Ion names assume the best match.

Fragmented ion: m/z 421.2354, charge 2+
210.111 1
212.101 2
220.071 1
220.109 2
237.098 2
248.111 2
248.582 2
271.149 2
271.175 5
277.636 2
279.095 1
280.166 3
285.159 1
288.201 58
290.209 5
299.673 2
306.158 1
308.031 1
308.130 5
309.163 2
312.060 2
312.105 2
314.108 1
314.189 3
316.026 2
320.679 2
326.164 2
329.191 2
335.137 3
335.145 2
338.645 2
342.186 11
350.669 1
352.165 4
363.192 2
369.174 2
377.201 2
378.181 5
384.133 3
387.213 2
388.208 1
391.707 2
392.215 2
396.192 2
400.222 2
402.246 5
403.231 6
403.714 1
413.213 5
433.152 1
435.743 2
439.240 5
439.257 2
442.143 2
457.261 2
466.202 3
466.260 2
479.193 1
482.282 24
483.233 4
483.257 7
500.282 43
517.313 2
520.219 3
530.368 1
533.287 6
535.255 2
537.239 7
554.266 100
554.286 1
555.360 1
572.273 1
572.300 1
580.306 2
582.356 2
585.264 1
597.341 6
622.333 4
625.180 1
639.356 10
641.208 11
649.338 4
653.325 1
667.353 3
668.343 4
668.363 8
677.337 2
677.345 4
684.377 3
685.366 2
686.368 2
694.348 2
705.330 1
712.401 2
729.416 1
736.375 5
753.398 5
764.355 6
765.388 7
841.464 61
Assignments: 288.201 -> y2, 403.231 -> y3, 500.282 -> y4, 342.186 -> b3, 439.240 -> b4, 554.266 -> b5, 277.636 -> b5^2, 667.353 -> b6, 271.175 -> y2-NH3, 483.257 -> y4-NH3, 639.356 -> y5-NH3, 753.398 -> y6-NH3, 377.201 -> y6-NH3^2, 537.239 -> b5-NH3, 649.338 -> b6-H2O, 314.189 -> a3, 841.464 -> parent, 271.149 -> internal-NR, 483.233 -> internal-NRPD
Plausible peptides:
* ANRPDLR (prob. 0.80)
Precursor neutral mass: 840.456 Da

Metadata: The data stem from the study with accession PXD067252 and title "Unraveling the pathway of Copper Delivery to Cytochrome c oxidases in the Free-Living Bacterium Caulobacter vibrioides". Sample origin: Caulobacter vibrioides NA1000. The sample: strain: NA1000; material: whole cells. Enzyme used for proteolysis: trypsin. Mass spectrometer: timsTOF Pro.